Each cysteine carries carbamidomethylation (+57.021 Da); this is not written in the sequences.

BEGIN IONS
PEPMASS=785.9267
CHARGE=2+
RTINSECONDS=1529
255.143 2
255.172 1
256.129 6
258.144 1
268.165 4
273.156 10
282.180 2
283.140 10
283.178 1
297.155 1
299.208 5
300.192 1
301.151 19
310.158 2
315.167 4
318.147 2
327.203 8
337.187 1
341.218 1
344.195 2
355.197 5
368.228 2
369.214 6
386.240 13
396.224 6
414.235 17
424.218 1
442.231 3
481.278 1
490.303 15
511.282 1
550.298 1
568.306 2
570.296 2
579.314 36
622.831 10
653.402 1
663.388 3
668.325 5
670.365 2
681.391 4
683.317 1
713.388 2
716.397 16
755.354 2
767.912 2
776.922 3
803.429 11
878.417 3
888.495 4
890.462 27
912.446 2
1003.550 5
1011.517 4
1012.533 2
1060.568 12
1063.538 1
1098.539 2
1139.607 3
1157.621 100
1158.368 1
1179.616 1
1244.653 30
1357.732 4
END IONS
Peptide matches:
* GGVLSPGISSPEPFVK	very high
Modifications: none; Protein: DUF2169 domain-containing protein (MXAN_2096, Q1DAJ9); Taxon: Myxococcus xanthus; Observed mass: 1569.839 Da; Residues the ladder does not order: G1-V3, P11-E12, P13-K16
Fragment assignments: y11 (1157.62), y11++ (579.31), y12 (1244.65), y8 (890.46), b5 (414.24), y6 (716.40), y4 (490.30), a5 (386.24), y10 (1060.57), y7 (803.43), y12++ (622.83), b4 (327.20), b5-H2O (396.22), y9 (1003.55), internal-LSPG (355.20), a4 (299.21), y13 (1357.73), internal-PGI (268.17), b8 (681.39), precursor-H2O++ (776.92), b8-H2O (663.39), y11-H2O (1139.61), internal-PGISS (442.23), internal-PEPFV (570.30), internal-VLS-H2O (282.18), b7 (568.31), internal-PFV (344.20), y13-H2O++ (670.37), internal-GIS (258.14), internal-VLS (300.19), a8 (653.40), b12-H2O (1063.54), b7-H2O (550.30)

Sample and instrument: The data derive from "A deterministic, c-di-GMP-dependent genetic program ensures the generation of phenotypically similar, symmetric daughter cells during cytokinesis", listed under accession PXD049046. Sample: Myxococcus xanthus. Sample details: material: cells; treatment: biotin 100 µM and cephalexin 35 µg/ml; time: 4 h; medium: 1% CTT liquid medium; extract: streptavidin enrichment of biotinylated proteins, on-bead tryptic digest. Enzyme: trypsin. MS instrument: Orbitrap Exploris 480 | fragmentation: HCD.